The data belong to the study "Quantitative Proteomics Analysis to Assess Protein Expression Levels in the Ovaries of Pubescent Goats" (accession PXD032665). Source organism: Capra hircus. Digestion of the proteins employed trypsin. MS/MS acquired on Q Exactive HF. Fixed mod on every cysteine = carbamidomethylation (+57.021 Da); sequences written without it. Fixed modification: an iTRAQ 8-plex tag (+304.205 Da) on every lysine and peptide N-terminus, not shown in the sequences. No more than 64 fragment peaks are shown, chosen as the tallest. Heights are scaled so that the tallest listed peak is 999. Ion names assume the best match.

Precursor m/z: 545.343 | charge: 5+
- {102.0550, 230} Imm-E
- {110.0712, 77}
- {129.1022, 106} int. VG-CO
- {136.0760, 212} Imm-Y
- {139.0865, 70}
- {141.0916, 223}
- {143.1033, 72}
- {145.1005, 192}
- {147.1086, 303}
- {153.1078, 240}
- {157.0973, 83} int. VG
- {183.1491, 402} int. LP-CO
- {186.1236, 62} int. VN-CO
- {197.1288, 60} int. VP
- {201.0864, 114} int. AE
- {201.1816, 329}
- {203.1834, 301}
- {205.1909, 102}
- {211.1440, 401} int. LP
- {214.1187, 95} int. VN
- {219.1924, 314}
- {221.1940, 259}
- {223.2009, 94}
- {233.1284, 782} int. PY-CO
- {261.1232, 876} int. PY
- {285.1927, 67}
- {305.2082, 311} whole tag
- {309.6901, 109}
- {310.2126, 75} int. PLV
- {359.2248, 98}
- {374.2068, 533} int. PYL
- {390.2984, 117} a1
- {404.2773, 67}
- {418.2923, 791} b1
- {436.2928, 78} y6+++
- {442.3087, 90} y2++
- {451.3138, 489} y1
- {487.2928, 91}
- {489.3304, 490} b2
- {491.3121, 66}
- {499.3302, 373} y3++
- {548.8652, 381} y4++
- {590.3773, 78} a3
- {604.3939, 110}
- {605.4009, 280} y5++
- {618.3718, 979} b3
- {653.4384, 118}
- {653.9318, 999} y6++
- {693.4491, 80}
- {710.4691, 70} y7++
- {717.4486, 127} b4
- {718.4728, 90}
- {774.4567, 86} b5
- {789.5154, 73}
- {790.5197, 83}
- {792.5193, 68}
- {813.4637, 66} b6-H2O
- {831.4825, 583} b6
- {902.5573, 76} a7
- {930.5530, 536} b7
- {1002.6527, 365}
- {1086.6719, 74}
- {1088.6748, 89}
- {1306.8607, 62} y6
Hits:
1. IAEVGGVPYLLPLVNKK [0.99]
Modified residues: only the fixed ones | Chemical formula: C107[13C]21H216N29[15N]3O31 | Theoretical neutral mass: 2721.6925 Da | Bonds covered: 14 of 16 | Neutral mass: 2721.679 Da | Stretches of unproven order: P8-L10